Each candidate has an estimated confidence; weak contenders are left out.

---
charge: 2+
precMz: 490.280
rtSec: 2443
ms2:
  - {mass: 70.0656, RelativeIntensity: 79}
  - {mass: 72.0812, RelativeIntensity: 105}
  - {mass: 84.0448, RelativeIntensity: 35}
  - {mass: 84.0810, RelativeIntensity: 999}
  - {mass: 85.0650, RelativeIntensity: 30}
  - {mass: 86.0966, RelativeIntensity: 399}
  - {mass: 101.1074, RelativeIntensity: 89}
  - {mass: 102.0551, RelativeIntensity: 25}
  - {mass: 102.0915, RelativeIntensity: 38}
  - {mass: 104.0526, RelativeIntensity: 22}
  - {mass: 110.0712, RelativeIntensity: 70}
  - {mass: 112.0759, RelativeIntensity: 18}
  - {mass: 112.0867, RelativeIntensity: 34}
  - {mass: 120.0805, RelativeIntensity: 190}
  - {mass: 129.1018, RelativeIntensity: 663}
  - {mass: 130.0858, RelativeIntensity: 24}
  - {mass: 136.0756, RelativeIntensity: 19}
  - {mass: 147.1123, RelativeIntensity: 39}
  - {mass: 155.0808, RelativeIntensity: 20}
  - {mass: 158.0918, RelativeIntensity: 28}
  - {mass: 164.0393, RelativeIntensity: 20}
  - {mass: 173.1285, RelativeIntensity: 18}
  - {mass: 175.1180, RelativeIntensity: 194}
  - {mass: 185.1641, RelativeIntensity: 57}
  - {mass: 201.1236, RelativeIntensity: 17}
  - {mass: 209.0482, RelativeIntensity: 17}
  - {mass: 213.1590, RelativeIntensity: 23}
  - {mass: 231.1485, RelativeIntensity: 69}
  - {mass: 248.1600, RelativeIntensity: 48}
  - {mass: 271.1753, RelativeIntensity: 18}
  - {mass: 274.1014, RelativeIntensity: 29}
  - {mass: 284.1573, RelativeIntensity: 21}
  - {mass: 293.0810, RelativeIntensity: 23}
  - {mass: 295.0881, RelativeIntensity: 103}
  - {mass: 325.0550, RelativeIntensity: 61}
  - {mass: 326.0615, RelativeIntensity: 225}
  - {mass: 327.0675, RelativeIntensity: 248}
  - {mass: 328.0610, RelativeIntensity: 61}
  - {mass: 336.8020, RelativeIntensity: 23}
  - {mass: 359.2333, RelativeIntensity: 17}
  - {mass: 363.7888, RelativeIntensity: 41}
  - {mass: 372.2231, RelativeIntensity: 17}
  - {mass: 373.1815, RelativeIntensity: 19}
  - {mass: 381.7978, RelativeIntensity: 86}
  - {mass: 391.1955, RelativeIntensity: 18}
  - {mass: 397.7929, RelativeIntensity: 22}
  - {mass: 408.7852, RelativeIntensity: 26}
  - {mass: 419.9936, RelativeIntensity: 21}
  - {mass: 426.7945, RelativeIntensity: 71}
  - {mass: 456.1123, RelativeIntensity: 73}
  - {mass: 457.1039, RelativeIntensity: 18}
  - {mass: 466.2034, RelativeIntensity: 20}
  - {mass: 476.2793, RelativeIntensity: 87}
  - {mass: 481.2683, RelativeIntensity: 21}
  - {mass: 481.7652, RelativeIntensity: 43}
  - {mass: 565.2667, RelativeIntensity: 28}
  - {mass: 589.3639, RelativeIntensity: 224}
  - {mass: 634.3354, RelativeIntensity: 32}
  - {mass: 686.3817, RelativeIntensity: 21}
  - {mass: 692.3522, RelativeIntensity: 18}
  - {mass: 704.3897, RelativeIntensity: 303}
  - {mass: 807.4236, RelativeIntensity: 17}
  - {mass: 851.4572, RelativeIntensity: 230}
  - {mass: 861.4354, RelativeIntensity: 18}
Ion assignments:
- y1+, 175.1180
- y4+, 476.2793
- y5+, 589.3639
- y6+, 704.3897
- y7+, 851.4572
- b3+, 391.1955
- b6+, 692.3522
- y1-NH3+, 158.0918
- y2-NH3+, 271.1753
- y3-NH3+, 372.2231
- y6-H2O+, 686.3817
- b3-H2O+, 373.1815
- a1+, 101.1074
- precursor-NH3++, 481.7652
- imm K-NH3, 84.0810
- imm L/I, 86.0966
- imm R-NH3, 112.0867
- imm F, 120.0805
Peptide: KFDLSTLR
Confidence: 0.99
Modified residues: none
Formula: C44H74N12O13
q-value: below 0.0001
Precursor neutral mass: 978.545 Da
Order not shown by the fragments: S5-T6

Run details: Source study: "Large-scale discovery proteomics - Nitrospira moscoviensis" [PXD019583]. Organism: Nitrospira moscoviensis. Conditions of this sample: run type: fraction series; strain: M-1; genome: NZ_CP011801.1; material: cells; medium: NOB mineral salts medium with nitrite; setting: membrane bioreactor, steady state; extract: soluble protein fraction, high pH reversed-phase fractionated; fraction: high pH fraction 8. The peptides result from digestion with trypsin. Instrument used: Q Exactive.